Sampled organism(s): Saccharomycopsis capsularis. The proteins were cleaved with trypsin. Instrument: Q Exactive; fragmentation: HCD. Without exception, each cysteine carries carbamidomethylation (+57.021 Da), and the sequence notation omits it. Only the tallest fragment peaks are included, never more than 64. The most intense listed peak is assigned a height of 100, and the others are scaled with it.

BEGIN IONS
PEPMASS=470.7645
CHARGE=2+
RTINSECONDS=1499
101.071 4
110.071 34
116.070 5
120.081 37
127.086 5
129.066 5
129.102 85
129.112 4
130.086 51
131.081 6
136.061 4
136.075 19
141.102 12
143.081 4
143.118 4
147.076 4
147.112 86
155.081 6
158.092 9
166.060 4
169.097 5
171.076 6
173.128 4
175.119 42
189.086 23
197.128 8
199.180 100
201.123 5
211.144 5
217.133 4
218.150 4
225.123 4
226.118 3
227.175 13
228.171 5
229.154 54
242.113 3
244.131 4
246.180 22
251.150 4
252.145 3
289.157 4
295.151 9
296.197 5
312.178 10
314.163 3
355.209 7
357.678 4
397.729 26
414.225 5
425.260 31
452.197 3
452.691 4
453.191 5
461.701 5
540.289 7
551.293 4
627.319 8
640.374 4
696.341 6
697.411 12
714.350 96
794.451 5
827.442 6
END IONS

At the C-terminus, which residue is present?
That is arginine (R).

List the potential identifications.
LISSDIHR, near certain, 99%

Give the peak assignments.
175.119: y1; 312.178: y2; 425.260: y3; 540.289: y4; 627.319: y5; 314.163: y5^2; 714.350: y6; 357.678: y6^2; 827.442: y7; 414.225: y7^2; 227.175: b2; 158.092: y1-NH3; 295.151: y2-NH3; 696.341: y6-H2O; 296.197: b3-H2O; 199.180: a2; 110.071: H immonium; 129.112: R immonium

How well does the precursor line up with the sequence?
Error +0.7 ppm vs. calculated m/z 470.7642.

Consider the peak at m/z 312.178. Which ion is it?
It is y2 at m/z 312.178: the last 2 residues (HR), charge 1+.

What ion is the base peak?
At m/z 199.180 the ion is a2, which denotes the first 2 residues (LI), charge 1+, minus CO.